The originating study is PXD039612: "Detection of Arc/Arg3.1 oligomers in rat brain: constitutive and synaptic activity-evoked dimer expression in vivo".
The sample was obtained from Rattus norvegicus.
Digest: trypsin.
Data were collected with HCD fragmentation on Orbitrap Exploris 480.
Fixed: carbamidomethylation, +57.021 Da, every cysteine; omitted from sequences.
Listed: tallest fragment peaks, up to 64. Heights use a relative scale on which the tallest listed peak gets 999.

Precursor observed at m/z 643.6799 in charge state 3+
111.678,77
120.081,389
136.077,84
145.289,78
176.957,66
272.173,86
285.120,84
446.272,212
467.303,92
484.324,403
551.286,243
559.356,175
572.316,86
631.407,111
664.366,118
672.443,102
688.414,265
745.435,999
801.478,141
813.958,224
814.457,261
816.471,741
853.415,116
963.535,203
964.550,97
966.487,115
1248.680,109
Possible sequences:
* GGSTPPALGDLFAGGFPVLR (very likely)
Molecular formula: C89H137N23O25; Theoretical neutral mass: 1928.0156 Da; Backbone bonds with an ion: 7 of 19; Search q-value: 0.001; Protein match: WAS/WASL-interacting protein family member 3 (Wipf3, Q9Z0G8); Residues: 92-111; Organism: Rattus norvegicus; Neutral mass: 1928.018 Da; Order not shown by the fragments: G1-T4, P5-L8, G9-L11, G15-F16, P17-R20
What each peak is: y4 at 484.324 | y6 at 688.414 | y7 at 745.435 | y8 at 816.471 | y9 at 963.535 | y12 at 1248.680 | y16++ at 813.958 | b11 at 966.487 | b4-H2O at 285.120 | int(PPALGD) at 551.286 | immonium F at 120.081 | y16++ iso1 at 814.457